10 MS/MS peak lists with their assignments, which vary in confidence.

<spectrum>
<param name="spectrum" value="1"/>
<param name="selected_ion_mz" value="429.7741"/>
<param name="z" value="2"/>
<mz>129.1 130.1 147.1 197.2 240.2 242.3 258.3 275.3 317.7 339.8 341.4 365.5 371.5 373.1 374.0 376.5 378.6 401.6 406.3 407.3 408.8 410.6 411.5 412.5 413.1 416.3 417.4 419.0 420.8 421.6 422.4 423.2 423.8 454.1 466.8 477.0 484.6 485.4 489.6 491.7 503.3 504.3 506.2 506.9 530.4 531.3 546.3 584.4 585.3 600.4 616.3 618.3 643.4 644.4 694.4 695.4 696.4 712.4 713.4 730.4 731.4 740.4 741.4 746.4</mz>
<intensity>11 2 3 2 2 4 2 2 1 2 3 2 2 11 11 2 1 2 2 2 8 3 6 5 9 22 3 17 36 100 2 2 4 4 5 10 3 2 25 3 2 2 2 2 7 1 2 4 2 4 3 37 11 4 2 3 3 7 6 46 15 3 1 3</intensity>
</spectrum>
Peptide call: KSLVGVQK
Reliability: probable, 85%
Other candidates: anything else (outside chance, 15%)
Molecular formula: C38H71N11O11
Precursor mass error: +0.2 ppm
Species: Bemisia tabaci
Neutral mass: 857.534 Da
Explained peaks: 129.1 y1-18 | 147.1 y1 | 275.3 y2 | 420.8 precursor-18^2 | 530.4 y5 | 531.3 y5+i | 584.4 b6 | 585.3 b6+i | 643.4 y6 | 644.4 y6+i | 694.4 b7-18 | 695.4 b7-17 | 730.4 y7 | 731.4 y7+i

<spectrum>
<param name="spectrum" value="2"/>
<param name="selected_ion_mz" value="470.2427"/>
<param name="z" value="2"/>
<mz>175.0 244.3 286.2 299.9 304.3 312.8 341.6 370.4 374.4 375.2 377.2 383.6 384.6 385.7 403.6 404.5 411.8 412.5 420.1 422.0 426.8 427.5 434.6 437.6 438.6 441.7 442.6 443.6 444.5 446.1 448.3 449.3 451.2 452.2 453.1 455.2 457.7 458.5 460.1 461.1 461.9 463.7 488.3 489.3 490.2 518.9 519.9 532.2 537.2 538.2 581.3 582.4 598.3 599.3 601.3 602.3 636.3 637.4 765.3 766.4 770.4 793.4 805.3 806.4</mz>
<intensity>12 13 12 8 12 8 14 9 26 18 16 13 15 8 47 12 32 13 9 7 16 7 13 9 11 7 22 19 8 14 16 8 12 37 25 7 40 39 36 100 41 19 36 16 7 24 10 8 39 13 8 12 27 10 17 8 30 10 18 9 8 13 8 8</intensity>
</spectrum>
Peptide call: SSEVFKDK
Reliability: favoured, 70%
Other candidates: anything else (outside chance, 30%)
Neutral mass: 938.471 Da
Explained peaks: 175.0 b2 | 426.8 y7^2 | 461.1 precursor-18^2 | 532.2 b5-18 | 537.2 y4 | 538.2 y4+i | 636.3 y5 | 637.4 y5+i | 765.3 y6 | 766.4 y6+i | 793.4 b7

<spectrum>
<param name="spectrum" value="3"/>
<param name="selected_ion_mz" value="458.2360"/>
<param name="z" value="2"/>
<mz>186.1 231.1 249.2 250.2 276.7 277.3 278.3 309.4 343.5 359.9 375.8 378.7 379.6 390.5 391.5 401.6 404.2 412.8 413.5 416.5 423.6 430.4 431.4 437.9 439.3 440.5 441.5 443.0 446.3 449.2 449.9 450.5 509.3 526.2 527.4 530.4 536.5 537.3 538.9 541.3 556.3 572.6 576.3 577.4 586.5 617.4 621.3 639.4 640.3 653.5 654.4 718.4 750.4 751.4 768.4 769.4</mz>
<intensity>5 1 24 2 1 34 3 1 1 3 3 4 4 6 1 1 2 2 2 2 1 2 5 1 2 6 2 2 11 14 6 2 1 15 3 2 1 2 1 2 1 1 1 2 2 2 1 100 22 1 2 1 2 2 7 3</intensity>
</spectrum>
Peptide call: FELFTMK
Reliability: secure, 98%
Molecular formula: C44H66N8O11S
Precursor mass error: +0.3 ppm
Species: Bemisia tabaci
Neutral mass: 914.457 Da
Explained peaks: 249.2 a2 | 277.3 b2 | 449.2 precursor-18^2 | 526.2 y4 | 527.4 y4+i | 639.4 y5 | 640.3 y5+i | 768.4 y6

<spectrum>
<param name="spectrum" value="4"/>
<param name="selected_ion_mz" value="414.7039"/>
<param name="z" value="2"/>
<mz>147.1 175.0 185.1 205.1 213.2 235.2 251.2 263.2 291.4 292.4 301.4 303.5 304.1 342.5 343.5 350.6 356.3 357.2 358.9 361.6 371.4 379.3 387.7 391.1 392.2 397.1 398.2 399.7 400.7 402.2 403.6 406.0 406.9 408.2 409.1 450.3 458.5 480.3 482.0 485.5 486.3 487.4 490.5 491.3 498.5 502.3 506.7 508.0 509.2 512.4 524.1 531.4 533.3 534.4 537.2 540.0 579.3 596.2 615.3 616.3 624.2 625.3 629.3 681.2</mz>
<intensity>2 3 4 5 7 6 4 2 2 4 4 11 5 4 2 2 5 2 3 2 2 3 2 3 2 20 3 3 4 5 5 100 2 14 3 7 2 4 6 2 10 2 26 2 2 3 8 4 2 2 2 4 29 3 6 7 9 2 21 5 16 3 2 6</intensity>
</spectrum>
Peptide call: FGSSFGAR
Reliability: probable, 90%
Molecular formula: C37H53N11O11
Precursor mass error: +0.8 ppm
Species: Bemisia tabaci
Neutral mass: 827.393 Da
Explained peaks: 175.0 y1 | 205.1 b2 | 406.0 precursor-18^2 | 450.3 y4 | 537.2 y5 | 624.2 y6 | 625.3 y6+i | 681.2 y7

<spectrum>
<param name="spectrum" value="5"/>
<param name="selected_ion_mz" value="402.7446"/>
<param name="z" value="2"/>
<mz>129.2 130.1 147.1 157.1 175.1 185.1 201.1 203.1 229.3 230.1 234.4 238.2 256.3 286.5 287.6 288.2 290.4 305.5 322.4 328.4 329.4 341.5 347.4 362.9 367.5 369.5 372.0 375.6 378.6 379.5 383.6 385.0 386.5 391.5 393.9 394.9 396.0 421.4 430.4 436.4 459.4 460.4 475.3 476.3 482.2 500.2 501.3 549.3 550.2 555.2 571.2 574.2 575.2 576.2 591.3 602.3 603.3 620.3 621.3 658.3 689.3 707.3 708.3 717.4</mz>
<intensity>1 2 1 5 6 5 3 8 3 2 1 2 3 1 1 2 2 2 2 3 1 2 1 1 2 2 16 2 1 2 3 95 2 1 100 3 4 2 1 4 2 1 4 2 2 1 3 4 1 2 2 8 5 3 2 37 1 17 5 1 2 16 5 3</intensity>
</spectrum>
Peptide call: TTTALVAK
Reliability: uncertain, 40%
Other candidates: anything else (uncertain, 60%)
Neutral mass: 803.475 Da
Explained peaks: 130.1 y1-17 | 175.1 a2 | 185.1 b2-18 | 201.1 y2-17 | 203.1 b2 | 393.9 precursor-18^2 | 501.3 y5 | 602.3 y6 | 603.3 y6+i

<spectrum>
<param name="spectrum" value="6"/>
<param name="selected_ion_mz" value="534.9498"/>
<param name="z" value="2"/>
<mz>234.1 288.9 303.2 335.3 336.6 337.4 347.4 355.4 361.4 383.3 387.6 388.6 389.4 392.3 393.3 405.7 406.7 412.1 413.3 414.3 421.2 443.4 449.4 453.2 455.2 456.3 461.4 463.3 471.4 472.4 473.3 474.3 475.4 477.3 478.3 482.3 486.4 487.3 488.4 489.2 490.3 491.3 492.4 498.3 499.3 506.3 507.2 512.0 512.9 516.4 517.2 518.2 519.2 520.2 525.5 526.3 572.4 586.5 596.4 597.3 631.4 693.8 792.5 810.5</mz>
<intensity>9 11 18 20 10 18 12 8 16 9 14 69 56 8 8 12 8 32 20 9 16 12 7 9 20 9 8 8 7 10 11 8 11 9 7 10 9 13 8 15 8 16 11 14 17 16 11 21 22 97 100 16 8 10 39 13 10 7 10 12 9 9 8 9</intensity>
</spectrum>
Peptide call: unidentified
Neutral mass: 1067.885 Da

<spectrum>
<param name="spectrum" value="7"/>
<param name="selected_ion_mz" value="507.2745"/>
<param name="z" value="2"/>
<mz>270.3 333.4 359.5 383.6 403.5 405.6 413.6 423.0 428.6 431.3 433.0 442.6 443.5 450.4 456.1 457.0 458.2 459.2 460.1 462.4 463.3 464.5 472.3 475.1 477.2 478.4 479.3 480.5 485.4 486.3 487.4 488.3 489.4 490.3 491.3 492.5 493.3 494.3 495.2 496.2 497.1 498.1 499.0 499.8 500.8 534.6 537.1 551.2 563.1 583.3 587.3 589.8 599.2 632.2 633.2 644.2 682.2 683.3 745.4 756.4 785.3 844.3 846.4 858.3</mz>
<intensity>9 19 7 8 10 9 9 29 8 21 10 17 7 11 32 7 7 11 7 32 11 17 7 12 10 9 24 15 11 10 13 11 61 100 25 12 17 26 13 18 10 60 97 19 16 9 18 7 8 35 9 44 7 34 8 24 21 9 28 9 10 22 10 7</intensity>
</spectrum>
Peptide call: unassigned
Neutral mass: 1012.534 Da

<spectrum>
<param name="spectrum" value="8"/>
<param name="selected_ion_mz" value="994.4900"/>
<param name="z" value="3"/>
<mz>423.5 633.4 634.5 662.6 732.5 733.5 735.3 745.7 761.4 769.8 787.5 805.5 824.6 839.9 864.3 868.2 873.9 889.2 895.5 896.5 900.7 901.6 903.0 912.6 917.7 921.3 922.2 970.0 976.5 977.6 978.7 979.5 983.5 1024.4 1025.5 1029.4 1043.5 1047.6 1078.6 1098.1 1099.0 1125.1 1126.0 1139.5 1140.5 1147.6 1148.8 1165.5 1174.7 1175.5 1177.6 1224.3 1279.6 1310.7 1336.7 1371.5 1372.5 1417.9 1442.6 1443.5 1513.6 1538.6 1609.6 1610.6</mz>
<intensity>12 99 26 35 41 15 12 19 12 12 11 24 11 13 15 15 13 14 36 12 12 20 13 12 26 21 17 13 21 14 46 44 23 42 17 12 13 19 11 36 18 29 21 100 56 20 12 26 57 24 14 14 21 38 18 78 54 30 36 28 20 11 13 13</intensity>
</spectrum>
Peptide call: unknown
Neutral mass: 2980.448 Da

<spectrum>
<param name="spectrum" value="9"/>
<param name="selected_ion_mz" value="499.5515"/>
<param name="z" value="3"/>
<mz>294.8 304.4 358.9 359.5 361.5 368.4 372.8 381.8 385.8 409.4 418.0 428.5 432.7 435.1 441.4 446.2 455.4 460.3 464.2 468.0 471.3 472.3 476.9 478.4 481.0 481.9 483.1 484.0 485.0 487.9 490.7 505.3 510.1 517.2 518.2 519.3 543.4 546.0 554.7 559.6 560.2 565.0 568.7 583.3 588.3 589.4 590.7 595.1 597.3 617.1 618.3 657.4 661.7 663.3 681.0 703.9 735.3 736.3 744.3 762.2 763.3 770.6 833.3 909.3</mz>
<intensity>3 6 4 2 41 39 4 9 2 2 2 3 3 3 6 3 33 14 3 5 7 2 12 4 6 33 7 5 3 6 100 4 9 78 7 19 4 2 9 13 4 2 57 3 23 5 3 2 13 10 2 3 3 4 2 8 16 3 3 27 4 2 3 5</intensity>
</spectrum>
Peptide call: no confident match
Neutral mass: 1495.633 Da

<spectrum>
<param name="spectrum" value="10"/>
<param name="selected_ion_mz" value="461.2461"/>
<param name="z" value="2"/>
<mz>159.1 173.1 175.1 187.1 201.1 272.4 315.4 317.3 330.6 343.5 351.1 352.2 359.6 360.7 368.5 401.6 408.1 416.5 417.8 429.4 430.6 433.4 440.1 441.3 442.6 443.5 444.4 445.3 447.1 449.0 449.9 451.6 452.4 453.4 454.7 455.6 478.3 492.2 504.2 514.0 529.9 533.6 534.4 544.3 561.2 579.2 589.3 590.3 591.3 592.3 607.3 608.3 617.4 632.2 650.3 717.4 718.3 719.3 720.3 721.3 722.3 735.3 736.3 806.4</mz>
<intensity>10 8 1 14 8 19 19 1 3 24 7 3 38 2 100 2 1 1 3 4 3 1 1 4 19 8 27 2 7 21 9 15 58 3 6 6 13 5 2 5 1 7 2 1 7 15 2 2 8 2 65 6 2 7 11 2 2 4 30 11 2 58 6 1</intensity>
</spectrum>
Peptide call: SVQYTAPR
Reliability: probable, 90%
Molecular formula: C40H64N12O13
Precursor mass error: +6.6 ppm
Species: Bemisia tabaci
Neutral mass: 920.478 Da
Explained peaks: 159.1 a2 | 187.1 b2 | 272.4 y2 | 315.4 b3 | 343.5 y3 | 368.5 y6^2 | 417.8 y7^2 | 444.4 y4 | 445.3 y4+i | 452.4 precursor-18^2 | 478.3 b4 | 561.2 b5-18 | 579.2 b5 | 589.3 y5-18 | 607.3 y5 | 608.3 y5+i | 632.2 b6-18 | 650.3 b6 | 718.3 y6-17 | 719.3 a7 | 735.3 y6 | 736.3 y6+i

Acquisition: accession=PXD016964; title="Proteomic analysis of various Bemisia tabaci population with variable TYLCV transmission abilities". This one is from Bemisia tabaci. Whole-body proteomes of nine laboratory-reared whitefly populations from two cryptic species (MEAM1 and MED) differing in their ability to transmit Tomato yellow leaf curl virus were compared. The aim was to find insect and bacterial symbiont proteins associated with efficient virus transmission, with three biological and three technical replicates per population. Adults ground in liquid nitrogen, TCA-acetone precipitation, urea solubilisation, DTT reduction, MMTS blocking, trypsin digestion, SPE desalting; nanoLC C18 on LTQ Orbitrap Velos, top-10 DDA, triplicate injections with blanks. The sample: material: whole adult insects; medium: cotton seedlings. Digestion: trypsin. Instrument for these spectra: LTQ Orbitrap Velos. Fragment tolerance: 0.5 m/z.